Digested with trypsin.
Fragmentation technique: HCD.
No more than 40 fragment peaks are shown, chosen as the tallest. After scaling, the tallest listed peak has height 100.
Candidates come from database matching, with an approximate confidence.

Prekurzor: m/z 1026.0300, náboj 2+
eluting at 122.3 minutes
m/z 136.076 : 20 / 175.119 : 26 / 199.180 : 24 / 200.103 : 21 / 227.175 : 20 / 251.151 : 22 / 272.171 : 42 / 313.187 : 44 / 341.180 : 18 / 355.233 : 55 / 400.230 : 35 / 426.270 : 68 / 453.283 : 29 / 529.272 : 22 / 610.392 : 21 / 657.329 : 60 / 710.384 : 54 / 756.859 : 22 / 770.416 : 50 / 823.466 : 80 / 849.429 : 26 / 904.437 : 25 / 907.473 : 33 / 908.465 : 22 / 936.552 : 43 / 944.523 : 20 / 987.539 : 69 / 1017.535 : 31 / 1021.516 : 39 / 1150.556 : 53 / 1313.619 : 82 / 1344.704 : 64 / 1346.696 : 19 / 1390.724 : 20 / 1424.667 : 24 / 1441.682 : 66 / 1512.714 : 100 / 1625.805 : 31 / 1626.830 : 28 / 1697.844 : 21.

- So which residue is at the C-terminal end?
  Arginine, symbol R.

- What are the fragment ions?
  136.08 = imm Y | 175.12 = y1 | 199.18 = a2 | 200.10 = internal-QA | 227.18 = b2 | 251.15 = internal-HL | 272.17 = y2 | 313.19 = internal-LQA | 355.23 = b3 | 400.23 = y3 | 426.27 = b4 | 529.27 = y4 | 610.39 = b6 | 657.33 = y5 | 756.86 = y12(2+) | 770.42 = y6 | 904.44 = y15-17(2+) | 907.47 = y7 | 1021.52 = y8 | 1150.56 = y9 | 1313.62 = y10 | 1441.68 = y11 | 1512.71 = y12 | 1625.81 = y13

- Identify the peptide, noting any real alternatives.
    LLQALAQYQ[Deamidated]NHLQEQPR (confidence 98%)